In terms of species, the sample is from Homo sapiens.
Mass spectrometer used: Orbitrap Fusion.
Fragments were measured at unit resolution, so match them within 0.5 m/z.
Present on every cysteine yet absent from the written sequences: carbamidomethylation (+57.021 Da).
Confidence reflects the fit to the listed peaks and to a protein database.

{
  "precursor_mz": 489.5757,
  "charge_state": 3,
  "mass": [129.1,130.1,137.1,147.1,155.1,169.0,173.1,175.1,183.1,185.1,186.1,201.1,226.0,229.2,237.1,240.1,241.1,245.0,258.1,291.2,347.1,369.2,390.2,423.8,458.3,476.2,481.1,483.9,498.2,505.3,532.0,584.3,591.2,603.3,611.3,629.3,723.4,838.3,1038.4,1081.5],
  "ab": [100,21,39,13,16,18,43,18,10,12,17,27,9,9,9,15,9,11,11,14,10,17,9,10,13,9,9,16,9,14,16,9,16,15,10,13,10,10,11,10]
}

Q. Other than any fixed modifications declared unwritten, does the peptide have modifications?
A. Yes. What should be reported: a heavy SILAC label on K12 and a heavy SILAC label on K13.

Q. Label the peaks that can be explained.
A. 155.1 y1, 291.2 y2, 390.2 y3, 505.3 y4, 723.4 y6, 838.3 y7, 1081.5 y9, 591.2 y10++, 186.1 b2, 629.3 b6, 137.1 y1-H2O, 169.0 b2-NH3, 369.2 b4-NH3, 611.3 b6-H2O, 483.9 precursor-H2O+++

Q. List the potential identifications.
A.
1. GQTVNEDSMDVK[Label:13C(6)15N(2)]K[Label:13C(6)15N(2)] (0.99)

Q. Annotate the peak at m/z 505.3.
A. That's y4 at m/z 505.3, in other words the last 4 residues (DVKK), charge 1+.

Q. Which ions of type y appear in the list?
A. y1, y2, y3, y4, y6, y7, y9 and y10.

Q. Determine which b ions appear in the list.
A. b2 and b6.

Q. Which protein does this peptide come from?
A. Sex comb on midleg-like protein 2 (SCML2, Q9UQR0), residues 2 to 14.